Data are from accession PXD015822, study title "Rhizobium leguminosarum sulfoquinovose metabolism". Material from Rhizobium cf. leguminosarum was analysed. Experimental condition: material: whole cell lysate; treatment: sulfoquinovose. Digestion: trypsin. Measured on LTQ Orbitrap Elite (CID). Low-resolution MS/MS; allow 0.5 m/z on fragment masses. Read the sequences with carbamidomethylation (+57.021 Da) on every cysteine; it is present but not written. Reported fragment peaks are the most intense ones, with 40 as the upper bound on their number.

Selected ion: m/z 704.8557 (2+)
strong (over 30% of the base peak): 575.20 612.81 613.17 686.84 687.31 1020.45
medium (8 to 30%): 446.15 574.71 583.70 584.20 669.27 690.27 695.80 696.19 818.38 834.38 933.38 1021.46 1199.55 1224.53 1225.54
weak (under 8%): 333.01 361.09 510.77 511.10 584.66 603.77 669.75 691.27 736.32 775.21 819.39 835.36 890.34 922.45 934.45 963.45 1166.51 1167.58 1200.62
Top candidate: AIGFSDKDELTGR (0.99)
Mods: none | Formula: C60H97N17O22 | Calculated monoisotopic mass: 1407.6994 Da | Error: -1.8 ppm | Bonds covered: 10 of 12 | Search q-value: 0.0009 | Cleavage: one end was not made by the enzyme | Order not shown by the fragments: T11-R13
Identified fragments:
  333.01 y_3
  361.09 a_4
  446.15 y_4
  510.77 y_9^2
  575.20 y_5
  584.20 y_10^2
  603.77 y_11-H2O^2
  612.81 y_11^2
  669.27 y_12^2
  690.27 y_6
  691.27 y_6 isotope
  695.80 prec-H2O^2
  818.38 y_7
  819.39 y_7 isotope
  834.38 b_8
  835.36 b_8 isotope
  933.38 y_8
  934.45 y_8 isotope
  963.45 b_9
  1020.45 y_9
  1021.46 y_9 isotope
  1167.58 y_10
  1224.53 y_11
  1225.54 y_11 isotope